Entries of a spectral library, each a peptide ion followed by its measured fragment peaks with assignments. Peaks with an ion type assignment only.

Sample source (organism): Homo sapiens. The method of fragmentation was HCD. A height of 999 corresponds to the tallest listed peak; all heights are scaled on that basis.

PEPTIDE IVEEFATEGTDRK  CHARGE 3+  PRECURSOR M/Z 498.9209
[120.0811,311] F immonium;
[129.1021,141] y1-H2O;
[147.1129,112] y1;
[185.1648,999] a2;
[201.1235,371] internal VE-CO;
[213.0871,53] internal TE-H2O;
[213.1595,235] b2;
[219.1141,44] internal FA;
[229.1182,211] internal VE;
[231.0973,159] internal TE;
[241.0818,50] internal EE-H2O;
[259.0920,263] internal EE;
[303.2147,148] y2;
[358.1593,55] internal VEE;
[388.1507,186] internal EEF-H2O;
[406.1635,51] internal EEF;
[439.2191,50] y8²⁺;
[512.7568,174] y9²⁺;
[568.2715,143] y10-H2O²⁺;
[576.3132,503] y5;
[632.7903,390] y11-H2O²⁺;
[641.7986,576] y11²⁺;
[691.3335,259] y12²⁺;
[705.3517,337] y6;
[806.3998,520] y7;
[877.4390,385] y8;
[1024.5018,194] y9;
[1153.5417,59] y10
How sure: confident, 99%

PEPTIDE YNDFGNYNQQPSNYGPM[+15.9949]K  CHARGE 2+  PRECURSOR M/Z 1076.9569
[120.0809,28] F immonium;
[136.0754,156] Y immonium;
[278.1116,128] b2;
[384.2224,72] y4-CH4SO;
[391.1998,199] y3;
[393.1392,240] b3;
[434.1655,27] internal NDFG;
[441.2110,26] internal QQPS;
[448.2212,304] y4;
[611.2864,172] y5;
[694.2444,124] b6-NH3;
[711.2718,76] b6;
[725.3265,82] y6;
[845.4158,333] y8-CH4SO;
[857.3147,87] b7-NH3;
[874.3297,40] b7;
[909.4124,999] y8;
[1020.4456,208] y9-NH3;
[1037.4698,172] y9;
[1068.4399,33] precursor-NH3²⁺;
[1099.4121,34] b9-NH3;
[1116.4354,92] b9;
[1215.5659,69] y11-CH4SO;
[1227.4650,90] b10-NH3;
[1244.4941,89] b10;
[1262.5371,35] y11-NH3;
[1279.5800,181] y11;
[1549.6915,31] y14-CH4SO;
[1556.6692,29] y13
How sure: confident, 99%

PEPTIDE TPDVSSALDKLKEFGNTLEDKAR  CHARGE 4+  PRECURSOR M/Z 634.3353
[120.0800,89] F immonium;
[171.1122,413] a2;
[175.1182,219] y1;
[185.0914,164] internal PD-CO;
[187.1069,505] internal VS;
[199.1068,241] b2;
[213.0860,661] internal PD;
[215.1017,166] internal DV;
[228.0968,157] internal SSA-H2O;
[244.1281,149] internal DK;
[246.1079,101] internal SSA;
[246.1553,117] y2;
[296.1235,69] b3-H2O;
[300.6579,71] y5-H2O²⁺;
[312.1541,189] internal PDV;
[314.1330,413] b3;
[366.2038,132] y6²⁺;
[374.2491,438] y3;
[385.2064,166] a4;
[399.1851,94] internal PDVS;
[413.2009,135] b4;
[416.7275,145] y7²⁺;
[489.2755,428] y4;
[575.7937,106] y10²⁺;
[600.3096,110] y5-H2O;
[609.0673,141] y22⁴⁺;
[609.3183,211] y22⁴⁺ iso1;
[609.5690,168] y22⁴⁺ iso2;
[618.3173,999] y5;
[626.3425,86] y16³⁺;
[631.3071,74] y11-H2O²⁺;
[640.2962,79] b7-H2O;
[679.0255,71] y18³⁺;
[704.3616,237] y12²⁺;
[708.0399,280] y19³⁺;
[731.4009,406] y6;
[741.0649,87] y20³⁺;
[741.3942,158] y20³⁺ iso1;
[760.9020,136] y13²⁺;
[779.4036,161] y21³⁺;
[779.7377,277] y21³⁺ iso1;
[824.9487,154] y14²⁺;
[832.4484,203] y7;
[882.4637,161] y15²⁺;
[939.0048,100] y16²⁺;
[946.4907,70] y8;
[974.5237,101] y17²⁺;
[1003.5101,200] y9;
[1018.0428,115] y18²⁺;
[1053.0419,68] y19-NH3²⁺;
[1061.5549,198] y19²⁺;
[1150.5792,146] y10;
[1279.6180,175] y11;
[1407.7107,92] y12
How sure: confident, 99%

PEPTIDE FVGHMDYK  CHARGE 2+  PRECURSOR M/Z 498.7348
[110.0715,68] H immonium;
[120.0813,615] F immonium;
[129.1027,386] y1-H2O;
[130.0867,115] y1-NH3;
[136.0762,119] Y immonium;
[147.1132,223] y1;
[167.0931,29] internal GH-CO;
[195.0882,72] internal GH;
[219.1496,837] a2;
[247.1446,191] b2;
[292.1660,153] y2-H2O;
[293.1496,24] y2-NH3;
[304.1658,22] b3;
[310.1767,999] y2;
[326.1280,22] internal GHM;
[384.1353,60] internal HMD;
[413.2311,57] a4;
[425.2041,57] y3;
[441.1564,326] internal GHMD;
[441.2255,63] b4;
[556.2446,125] y4;
[572.2669,31] b5;
[669.2801,25] b6-H2O;
[687.2940,590] b6;
[693.3002,53] y5;
[732.3148,28] y6-H2O;
[750.3256,677] y6;
[849.3884,54] y7
How sure: confident, 99%